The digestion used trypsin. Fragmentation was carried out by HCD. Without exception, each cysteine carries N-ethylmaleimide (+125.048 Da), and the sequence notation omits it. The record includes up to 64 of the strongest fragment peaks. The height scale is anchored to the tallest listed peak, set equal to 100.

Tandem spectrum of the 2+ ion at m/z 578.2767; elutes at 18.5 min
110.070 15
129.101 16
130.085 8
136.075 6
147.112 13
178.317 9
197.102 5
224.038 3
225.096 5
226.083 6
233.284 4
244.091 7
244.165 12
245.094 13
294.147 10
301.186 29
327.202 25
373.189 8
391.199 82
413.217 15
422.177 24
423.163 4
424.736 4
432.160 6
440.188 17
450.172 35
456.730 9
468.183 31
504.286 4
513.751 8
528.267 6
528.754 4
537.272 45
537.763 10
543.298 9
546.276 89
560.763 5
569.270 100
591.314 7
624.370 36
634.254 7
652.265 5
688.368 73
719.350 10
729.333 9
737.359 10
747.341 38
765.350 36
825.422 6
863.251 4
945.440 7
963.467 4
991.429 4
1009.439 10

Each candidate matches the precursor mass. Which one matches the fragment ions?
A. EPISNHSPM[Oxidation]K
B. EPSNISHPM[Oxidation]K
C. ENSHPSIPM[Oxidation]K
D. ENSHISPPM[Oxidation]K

Answer: C
b and y ions that find a matching peak: 7 for A, 7 for B, 15 for C and 12 for D.

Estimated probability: 99%
Fragment assignments: 569.27 [precursor-H2O++] | 546.28 [precursor-CH4SO++] | 391.20 [y3] | 688.37 [y6] | 747.34 [b7-H2O] | 624.37 [y6-CH4SO] | 765.35 [b7] | 450.17 [b4-H2O] | 468.18 [b4] | 327.20 [y3-CH4SO] | 440.19 [a4] | 129.10 [y1-H2O] | 110.07 [imm(H)] | 413.22 [y7++] | 245.09 [internal PM[Oxidation]] | 147.11 [y1] | 294.15 [y2] | 737.36 [a7] | 1009.44 [b9] | 456.73 [y8++] | 513.75 [y9++] | 130.09 [y1-NH3] | 373.19 [y3-H2O] | 945.44 [b9-CH4SO] | 591.31 [y5] | 244.09 [b2] | 634.25 [b6-H2O] | 226.08 [b2-H2O] | 825.42 [y7] | 225.10 [internal SH] | 197.10 [internal SH-CO] | 652.27 [b6] | 424.74 [y8-CH4SO++] | 504.29 [y4] | 991.43 [b9-H2O]